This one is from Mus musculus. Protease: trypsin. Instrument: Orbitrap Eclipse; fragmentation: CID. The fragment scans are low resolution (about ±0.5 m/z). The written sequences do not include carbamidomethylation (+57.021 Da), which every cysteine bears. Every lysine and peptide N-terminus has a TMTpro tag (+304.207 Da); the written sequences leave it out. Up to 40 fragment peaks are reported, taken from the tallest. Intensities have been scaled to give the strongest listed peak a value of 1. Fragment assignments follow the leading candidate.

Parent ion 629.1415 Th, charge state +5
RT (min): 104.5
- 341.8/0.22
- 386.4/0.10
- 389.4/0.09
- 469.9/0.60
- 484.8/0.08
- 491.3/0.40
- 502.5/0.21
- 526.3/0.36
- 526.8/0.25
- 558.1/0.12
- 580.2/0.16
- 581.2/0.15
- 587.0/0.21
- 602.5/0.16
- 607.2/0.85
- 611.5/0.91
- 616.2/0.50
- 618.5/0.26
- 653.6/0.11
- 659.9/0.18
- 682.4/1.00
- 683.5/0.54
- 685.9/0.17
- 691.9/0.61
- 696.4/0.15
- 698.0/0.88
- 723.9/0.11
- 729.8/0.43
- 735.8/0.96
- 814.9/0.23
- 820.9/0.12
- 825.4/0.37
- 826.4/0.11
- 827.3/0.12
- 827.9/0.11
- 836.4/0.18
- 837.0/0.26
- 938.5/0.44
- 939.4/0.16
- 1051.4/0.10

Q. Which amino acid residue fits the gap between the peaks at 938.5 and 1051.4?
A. Gap 112.9: leucine or isoleucine (L/I), residue mass 113.1.

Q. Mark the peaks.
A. y6^2+ 341.8; y3 389.4; y11^3+ 491.3; y7^2+ or y13^3+ 558.1; y16^3+ 659.9; y6 682.4; y6 iso1 683.5; y17^3+ 698.0; y11^2+ or y18^3+ 735.8; b4 825.4; b4 iso1 826.4; b12^2+ or y13^2+ 836.4; b5 938.5; b5 iso1 939.4; b6 1051.4

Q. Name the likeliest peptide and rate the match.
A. FEEDIINSMSNSPATSKPPVTLR
Est. probability: 99%

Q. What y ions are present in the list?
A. y3, y6, y11, y16 and y17.